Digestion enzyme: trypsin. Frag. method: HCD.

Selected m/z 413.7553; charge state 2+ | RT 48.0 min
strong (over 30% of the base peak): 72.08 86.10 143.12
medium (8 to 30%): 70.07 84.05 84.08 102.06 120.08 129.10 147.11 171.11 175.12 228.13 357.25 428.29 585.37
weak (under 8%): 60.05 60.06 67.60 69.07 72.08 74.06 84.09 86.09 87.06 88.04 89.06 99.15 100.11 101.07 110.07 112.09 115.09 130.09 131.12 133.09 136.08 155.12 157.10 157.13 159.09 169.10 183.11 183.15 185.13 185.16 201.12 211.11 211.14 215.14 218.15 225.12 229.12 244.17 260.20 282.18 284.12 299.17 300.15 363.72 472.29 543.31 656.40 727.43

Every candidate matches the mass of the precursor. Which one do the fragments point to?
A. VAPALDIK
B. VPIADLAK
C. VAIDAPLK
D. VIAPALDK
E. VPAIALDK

Option C, VAIDAPLK. Match counts for b and y ions: 5 for A, 3 for B, 8 for C, 3 for D and 2 for E.

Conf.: secure, 99%
Interpreted peaks:
147.11 y1
260.20 y2
357.25 y3
428.29 y4
543.31 y5
656.40 y6
727.43 y7
171.11 b2
129.10 y1-H2O
130.09 y1-NH3
143.12 a2
157.13 int(AI-CO)
169.10 int(AP)
183.15 int(PL-CO)
185.13 int(AI)
201.12 int(ID-CO)
211.14 int(PL)
229.12 int(ID)
282.18 int(APL)
284.12 int(DAP)
300.15 int(AID)
70.07 imm(P)
72.08 imm(V)
84.08 imm(K-NH3)
86.10 imm(L/I)
88.04 imm(D)